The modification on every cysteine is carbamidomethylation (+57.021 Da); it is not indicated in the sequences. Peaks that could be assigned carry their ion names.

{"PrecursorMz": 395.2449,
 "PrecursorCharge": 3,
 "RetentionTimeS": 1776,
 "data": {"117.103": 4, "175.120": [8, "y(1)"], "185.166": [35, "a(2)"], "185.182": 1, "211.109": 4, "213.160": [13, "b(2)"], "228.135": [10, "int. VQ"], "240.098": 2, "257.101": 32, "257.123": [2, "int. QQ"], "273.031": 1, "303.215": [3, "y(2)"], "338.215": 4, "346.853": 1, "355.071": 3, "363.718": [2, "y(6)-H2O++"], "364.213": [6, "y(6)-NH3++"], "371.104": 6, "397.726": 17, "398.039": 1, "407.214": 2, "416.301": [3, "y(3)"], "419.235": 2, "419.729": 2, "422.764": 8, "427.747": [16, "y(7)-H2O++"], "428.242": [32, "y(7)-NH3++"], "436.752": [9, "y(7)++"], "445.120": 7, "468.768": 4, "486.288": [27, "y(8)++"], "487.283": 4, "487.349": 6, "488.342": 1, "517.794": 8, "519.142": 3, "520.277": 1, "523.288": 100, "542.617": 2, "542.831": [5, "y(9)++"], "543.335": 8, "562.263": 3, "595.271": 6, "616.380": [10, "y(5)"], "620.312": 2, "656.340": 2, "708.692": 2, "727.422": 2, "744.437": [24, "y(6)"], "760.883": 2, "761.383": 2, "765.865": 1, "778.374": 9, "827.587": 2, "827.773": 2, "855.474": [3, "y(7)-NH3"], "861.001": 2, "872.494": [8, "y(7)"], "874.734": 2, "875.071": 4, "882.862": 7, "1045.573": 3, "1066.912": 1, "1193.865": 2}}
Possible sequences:
  VLVQQEALKR 99%
PTMs: none | Elemental formula: C52H94N16O15 | Calculated mass: 1182.7085 Da | Precursor error: +3.7 ppm | Cleavages seen: 8 of 9 | Neutral mass: 1182.713 Da

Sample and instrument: Derived from Homo sapiens. Note that fragmentation was by HCD.